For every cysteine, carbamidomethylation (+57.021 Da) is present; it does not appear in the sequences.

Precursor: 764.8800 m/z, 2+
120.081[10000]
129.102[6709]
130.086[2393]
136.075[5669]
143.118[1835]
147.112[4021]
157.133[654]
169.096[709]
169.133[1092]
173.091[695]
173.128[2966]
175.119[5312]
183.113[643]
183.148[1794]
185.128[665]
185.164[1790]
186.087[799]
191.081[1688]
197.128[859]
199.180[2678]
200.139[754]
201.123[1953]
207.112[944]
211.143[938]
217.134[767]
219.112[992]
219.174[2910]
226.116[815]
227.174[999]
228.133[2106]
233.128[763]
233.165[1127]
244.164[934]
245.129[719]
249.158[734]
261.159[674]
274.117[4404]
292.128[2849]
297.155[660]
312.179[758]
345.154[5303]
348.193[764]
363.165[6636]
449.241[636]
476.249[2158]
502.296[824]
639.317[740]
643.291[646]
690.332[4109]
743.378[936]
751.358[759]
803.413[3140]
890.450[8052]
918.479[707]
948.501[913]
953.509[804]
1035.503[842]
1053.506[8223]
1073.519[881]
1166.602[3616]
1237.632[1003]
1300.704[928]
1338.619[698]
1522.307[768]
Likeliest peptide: [Carbamyl]-FTALYSLSQYHR (confident, 99%)
PTMs: carbamylation on the N-terminus
Theoretical neutral mass: 1527.7470 Da
Mass error: -1.0 ppm
Share of listed intensity explained: 62%
Protein: Rho GTPase-activating protein 5 (ARHGAP5, Q13017)
Position in protein: 915-926
Taxon: Homo sapiens
Order taken from the database: S8-Y10
Peaks accounted for:
175.119  y(1)
312.179  y(2)
690.332  y(5)
803.413  y(6)
890.450  y(7)
1053.506  y(8)
1166.602  y(9)
1237.632  y(10)
191.081  b(1)
292.128  b(2)
363.165  b(3)
476.249  b(4)
639.317  b(5)
1035.503  y(8)-H2O
274.117  b(2)-H2O
345.154  b(3)-H2O
157.133  int(AL-CO)
173.091  int(TA)
173.128  int(SL-CO)
183.113  int(SL-H2O)
185.128  int(AL)
201.123  int(SL)
348.193  int(ALY)
449.241  int(TALY)
120.081  imm(F)
136.075  imm(Y)

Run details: Organism: Homo sapiens. Digestion of the proteins employed trypsin. Peptides were fragmented with HCD.